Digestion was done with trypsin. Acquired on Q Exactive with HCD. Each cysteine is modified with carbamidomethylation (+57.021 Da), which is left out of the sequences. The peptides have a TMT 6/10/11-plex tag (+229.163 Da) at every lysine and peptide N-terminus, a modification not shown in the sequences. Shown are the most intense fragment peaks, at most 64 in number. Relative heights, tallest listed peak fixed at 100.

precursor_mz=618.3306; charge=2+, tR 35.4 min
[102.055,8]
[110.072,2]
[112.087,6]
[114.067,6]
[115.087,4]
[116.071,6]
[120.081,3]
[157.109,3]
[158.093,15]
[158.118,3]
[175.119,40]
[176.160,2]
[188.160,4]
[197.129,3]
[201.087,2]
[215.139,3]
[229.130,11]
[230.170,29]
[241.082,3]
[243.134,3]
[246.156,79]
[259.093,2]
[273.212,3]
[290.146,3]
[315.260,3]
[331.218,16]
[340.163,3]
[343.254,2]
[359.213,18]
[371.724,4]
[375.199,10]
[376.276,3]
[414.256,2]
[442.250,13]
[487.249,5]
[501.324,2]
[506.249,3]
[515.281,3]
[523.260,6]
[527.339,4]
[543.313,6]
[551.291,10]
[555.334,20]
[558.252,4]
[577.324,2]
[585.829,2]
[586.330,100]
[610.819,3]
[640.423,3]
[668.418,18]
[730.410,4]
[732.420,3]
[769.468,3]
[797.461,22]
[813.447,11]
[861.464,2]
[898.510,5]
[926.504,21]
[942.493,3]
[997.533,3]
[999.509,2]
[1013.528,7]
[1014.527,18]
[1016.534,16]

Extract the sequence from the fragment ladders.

The precursor ion (m/z 618.3306, charge 2+) has a neutral mass of 1234.647 Da.

y series, read from the C-terminus, beginning at water plus a proton (19.018):
y1 175.119: +156.101 = R
y2 246.156: +71.037 = A
y3 375.199: +129.043 = E
y(n) 730.410: +355.211 = an unread stretch
Gap between the last y ion and the whole peptide (MH+): 505.24 = a gap consistent with E + M(+15.99), after taking off the terminal +229.16

Take a proton (1.007) as the start and read the b series from the N-terminus:
b1 359.213: +358.206 = E with the terminal +229.16
b2 506.249: +147.036 = M(+15.99)
b4 732.420: +226.171 = tentatively L/I + L/I
b5 861.464: +129.044 = E
Spacing between the final b ion and MH+ minus water: 356.18 = an unread stretch

Putting the steps together: EM[Oxidation][226.171 Da]EEAR. This is not a full sequence.

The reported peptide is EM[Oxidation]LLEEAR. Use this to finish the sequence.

226.171 = LL (calculated 226.168)
Its calculated mass is 1234.643 Da, and the precursor gives 1234.647.

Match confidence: confident, 99%
Interpreted peaks:
102.055  E immonium
112.087  R-NH3 immonium
157.109  y1-H2O
158.093  y1-NH3
175.119  y1
229.130  y2-NH3
230.170  cleaved tag
246.156  y2
331.218  a1
359.213  b1
375.199  y3
442.250  b2-CH4SO
506.249  b2
555.334  b3-CH4SO
586.330  parent-CH4SO++
668.418  b4-CH4SO
730.410  y6
732.420  b4
797.461  b5-CH4SO
813.447  y7-CH4SO
861.464  b5
926.504  b6-CH4SO